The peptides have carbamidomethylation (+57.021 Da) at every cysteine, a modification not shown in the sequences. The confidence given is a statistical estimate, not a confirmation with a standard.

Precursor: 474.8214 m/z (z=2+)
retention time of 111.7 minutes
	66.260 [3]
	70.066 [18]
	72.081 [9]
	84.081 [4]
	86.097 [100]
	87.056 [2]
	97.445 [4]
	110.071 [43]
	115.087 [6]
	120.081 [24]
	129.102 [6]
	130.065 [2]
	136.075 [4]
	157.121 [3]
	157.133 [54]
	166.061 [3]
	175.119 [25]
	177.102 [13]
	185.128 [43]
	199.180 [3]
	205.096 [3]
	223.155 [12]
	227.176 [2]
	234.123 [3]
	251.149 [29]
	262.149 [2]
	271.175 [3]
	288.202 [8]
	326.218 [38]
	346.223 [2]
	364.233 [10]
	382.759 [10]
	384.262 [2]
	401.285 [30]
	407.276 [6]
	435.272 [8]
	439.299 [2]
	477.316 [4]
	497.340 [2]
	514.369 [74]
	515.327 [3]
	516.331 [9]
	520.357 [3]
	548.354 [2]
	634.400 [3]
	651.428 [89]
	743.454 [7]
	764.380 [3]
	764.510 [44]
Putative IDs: {"ALLHLLLR": "very strong, 99%"}
Molecular formula: C45H81N13O9
Matched intensity: 83%
Cleavages seen: 7 of 7
Termini: one end was not made by the enzyme
Peaks accounted for: 175.119 is y1; 288.202 is y2; 401.285 is y3; 514.369 is y4; 651.428 is y5; 326.218 is y5(2+); 764.510 is y6; 382.759 is y6(2+); 439.299 is y7(2+); 185.128 is b2; 435.272 is b4; 548.354 is b5; 271.175 is y2-NH3; 384.262 is y3-NH3; 497.340 is y4-NH3; 634.400 is y5-NH3; 157.133 is a2; 407.276 is a4; 520.357 is a5; 199.180 is int. LL-CO; 223.155 is int. LH-CO; 227.176 is int. LL; 251.149 is int. LH; 364.233 is int. LLH; 477.316 is int. LLHL; 86.097 is immonium L/I; 110.071 is immonium H

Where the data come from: The proteins had been digested by trypsin. The spectra were recorded on Q Exactive Plus.